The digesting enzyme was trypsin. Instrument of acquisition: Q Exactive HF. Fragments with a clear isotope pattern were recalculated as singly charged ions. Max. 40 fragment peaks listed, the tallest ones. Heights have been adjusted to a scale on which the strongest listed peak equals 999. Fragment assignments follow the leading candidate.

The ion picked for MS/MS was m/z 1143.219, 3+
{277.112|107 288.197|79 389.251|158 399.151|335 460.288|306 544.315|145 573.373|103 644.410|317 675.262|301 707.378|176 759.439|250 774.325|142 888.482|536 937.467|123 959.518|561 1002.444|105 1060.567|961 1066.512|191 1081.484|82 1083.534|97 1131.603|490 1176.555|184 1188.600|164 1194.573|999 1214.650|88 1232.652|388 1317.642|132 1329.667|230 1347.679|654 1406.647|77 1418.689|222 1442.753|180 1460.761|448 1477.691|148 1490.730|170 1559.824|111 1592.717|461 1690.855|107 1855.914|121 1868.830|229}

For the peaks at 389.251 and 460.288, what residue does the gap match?
The gap comes to 71.037. The residue that fits is alanine (A), residue mass 71.037.

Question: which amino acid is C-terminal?
Arginine, R.

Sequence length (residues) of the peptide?
Residue count: 31.

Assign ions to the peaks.
b10	1194.573
y10	1060.567
y13	1347.679
y9	959.518
y8	888.482
y11	1131.603
b14	1592.717
y14	1460.761
y12	1232.652
int(PDAD)	399.151
y6	644.410
y4	460.288
int(PDADFE)	675.262
y7	759.439
y13-H2O	1329.667
b16	1868.830
b9	1066.512
b10-H2O	1176.555
y14-H2O	1442.753
b6	707.378
y3	389.251
b13	1477.691
b5	544.315
b8	937.467
y15	1559.824
y5	573.373
y12-H2O	1214.650
b12	1406.647

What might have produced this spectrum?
{"IGPLYYTEEQPDADFEVLDTATAEDAIATLR": "high"}

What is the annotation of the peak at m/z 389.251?
The ion y3 gives the peak at m/z 389.251; it corresponds to the last 3 residues (TLR), charge 1+.

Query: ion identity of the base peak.
Assignment for m/z 1194.573: b10, i.e. the first 10 residues (IGPLYYTEEQ), charge 1+.